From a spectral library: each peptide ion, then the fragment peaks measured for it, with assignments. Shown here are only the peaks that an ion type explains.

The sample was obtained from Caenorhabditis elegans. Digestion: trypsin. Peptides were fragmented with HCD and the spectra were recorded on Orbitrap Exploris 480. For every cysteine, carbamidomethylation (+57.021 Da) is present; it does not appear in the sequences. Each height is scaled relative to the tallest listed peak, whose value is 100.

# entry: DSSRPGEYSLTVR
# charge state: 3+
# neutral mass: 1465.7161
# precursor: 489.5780
m/z | Height | assignment
136.0750 | 100 | Imm-Y
173.1277 | 17 | int. SL-CO
175.0703 | 37 | a2
175.1187 | 39 | y1
183.1129 | 7 | int. SL-H2O
201.1229 | 9 | int. SL
203.0658 | 13 | b2
274.1866 | 11 | y2
375.2360 | 54 | y3
446.1982 | 14 | b4
575.3491 | 59 | y5
589.3145 | 8 | y10^2+
623.8275 | 17 | y11-H2O^2+
632.8308 | 71 | y11^2+
667.8476 | 6 | y12-NH3^2+
676.3468 | 17 | y12^2+
712.2889 | 6 | b7-NH3
729.3127 | 56 | b7
738.4142 | 20 | y6
892.3711 | 11 | b8
979.4019 | 8 | b9
1021.5316 | 10 | y9
ID confidence: 99%

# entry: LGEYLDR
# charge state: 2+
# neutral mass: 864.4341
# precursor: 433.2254
m/z | Height | assignment
136.0749 | 32 | Imm-Y
143.1174 | 13 | a2
158.0923 | 8 | y1-NH3
171.1120 | 26 | b2
175.1181 | 62 | y1
290.1447 | 9 | y2
403.2268 | 13 | y3
566.2923 | 33 | y4
695.3292 | 27 | y5
752.3529 | 100 | y6
ID confidence: 99%

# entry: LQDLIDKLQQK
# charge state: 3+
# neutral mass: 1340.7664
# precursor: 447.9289
m/z | Height | assignment
129.1013 | 53 | y1-H2O
130.0857 | 24 | y1-NH3
147.1121 | 43 | y1
214.1539 | 15 | a2
225.1223 | 20 | b2-NH3
242.1490 | 27 | b2
257.1595 | 16 | y2-H2O
357.1750 | 18 | b3
436.7590 | 24 | y7^2+
493.3001 | 21 | y8^2+
550.8166 | 44 | y9^2+
606.3333 | 100 | y10-NH3^2+
614.8488 | 23 | y10^2+
644.4056 | 19 | y5
759.4297 | 69 | y6
872.5163 | 30 | y7
ID confidence: 99%

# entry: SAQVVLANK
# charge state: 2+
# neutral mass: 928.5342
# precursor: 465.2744
m/z | Height | assignment
129.1015 | 48 | y1-H2O
130.0857 | 9 | y1-NH3
131.0808 | 100 | a2
147.1121 | 20 | y1
159.0757 | 54 | b2
200.1023 | 15 | int. AQ
200.1382 | 17 | int. QV-CO
228.1337 | 9 | int. QV
244.1280 | 11 | y2-NH3
261.1545 | 30 | y2
287.1333 | 37 | b3
332.1911 | 44 | y3
386.1978 | 10 | b4
445.2739 | 41 | y4
544.3426 | 64 | y5
643.4127 | 58 | y6
754.4436 | 21 | y7-NH3
771.4695 | 23 | y7
ID confidence: 99%

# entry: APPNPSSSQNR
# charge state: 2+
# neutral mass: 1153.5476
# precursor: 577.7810
m/z | Height | assignment
141.1014 | 57 | a2
169.0961 | 40 | b2
175.1186 | 4 | y1
184.1075 | 3 | int. PN-CO
195.1105 | 1 | int. PP
212.1017 | 13 | int. PN
266.1476 | 2 | b3
309.1530 | 7 | int. PPN
352.1966 | 3 | a4
363.1649 | 1 | b4-NH3
380.1907 | 7 | b4
388.1848 | 5 | y7^2+
445.2041 | 3 | y8^2+
485.2195 | 1 | y9-NH3^2+
493.7325 | 13 | y9^2+
504.2494 | 2 | y4
533.7493 | 4 | y10-NH3^2+
542.2592 | 100 | y10^2+
569.2695 | 10 | prec-NH3^2+
591.2804 | 3 | y5
678.3177 | 4 | y6
775.3649 | 53 | y7
889.4059 | 10 | y8
969.4346 | 3 | y9-NH3
986.4584 | 99 | y9
ID confidence: 99%